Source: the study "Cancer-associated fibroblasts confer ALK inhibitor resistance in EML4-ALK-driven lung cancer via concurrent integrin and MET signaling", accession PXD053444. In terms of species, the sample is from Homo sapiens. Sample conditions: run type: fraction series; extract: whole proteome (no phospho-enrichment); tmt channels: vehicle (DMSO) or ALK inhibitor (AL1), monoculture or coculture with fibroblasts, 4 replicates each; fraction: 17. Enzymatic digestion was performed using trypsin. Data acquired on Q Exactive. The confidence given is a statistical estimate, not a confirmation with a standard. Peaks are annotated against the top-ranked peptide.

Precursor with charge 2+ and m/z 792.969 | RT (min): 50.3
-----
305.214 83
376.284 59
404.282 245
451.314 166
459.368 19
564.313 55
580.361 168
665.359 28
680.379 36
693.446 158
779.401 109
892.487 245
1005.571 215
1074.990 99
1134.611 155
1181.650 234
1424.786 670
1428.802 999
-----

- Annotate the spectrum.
  580.361  y2 +EK(tmtpro)
693.446  y3 +I
1181.650  y7
404.282  b1 +(tmtpro)-V
564.313  b2 +C(cam)
665.359  b3 +T
779.401  b4 +N
892.487  b5 +I
1005.571  b6 +I
1134.611  b7 +E
376.284  a1
305.214  cleaved tag

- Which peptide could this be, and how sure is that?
  1. (tmtpro)-VC(cam)TNIIEK(tmtpro) [99%]

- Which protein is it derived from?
  Myoferlin (MYOF, Q9NZM1), residues 408 to 415.

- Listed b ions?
  b1, b2, b3, b4, b5, b6 and b7.

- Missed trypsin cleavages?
  The peptide contains none.

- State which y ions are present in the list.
  y2, y3 and y7.